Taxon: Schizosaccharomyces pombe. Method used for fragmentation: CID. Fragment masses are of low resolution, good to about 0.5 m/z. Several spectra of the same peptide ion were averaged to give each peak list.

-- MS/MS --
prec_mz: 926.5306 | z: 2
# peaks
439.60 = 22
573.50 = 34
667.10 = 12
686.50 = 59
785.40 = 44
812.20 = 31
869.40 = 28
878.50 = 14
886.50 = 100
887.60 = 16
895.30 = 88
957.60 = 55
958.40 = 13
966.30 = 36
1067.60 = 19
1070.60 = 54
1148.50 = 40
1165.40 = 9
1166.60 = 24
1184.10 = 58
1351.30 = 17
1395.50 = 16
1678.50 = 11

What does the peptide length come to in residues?
Number of residues: 17.

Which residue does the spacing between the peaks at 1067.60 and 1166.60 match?
Here the gap is 99.00, a match for valine (V) with its residue mass of 99.07.

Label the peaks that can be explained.
| m/z | ion |
|---|---|
| 573.50 | y5 |
| 686.50 | y6 |
| 785.40 | y7 |
| 886.50 | y8 |
| 957.60 | y9 |
| 1070.60 | y10 |
| 1184.10 | y11 |
| 895.30 | b8 |
| 966.30 | b9 |
| 1067.60 | b10 |
| 1166.60 | b11 |
| 812.20 | y15-H2O²⁺ |
| 878.50 | b8-NH3 |
| 1148.50 | b11-H2O |
| 869.40 | y16²⁺ or y8-NH3 |
| 887.60 | y8+i |
| 958.40 | y9+i |

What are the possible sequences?
NPQVTELLATVIADLVR
Confidence in the match: 99%
Could also be: nothing close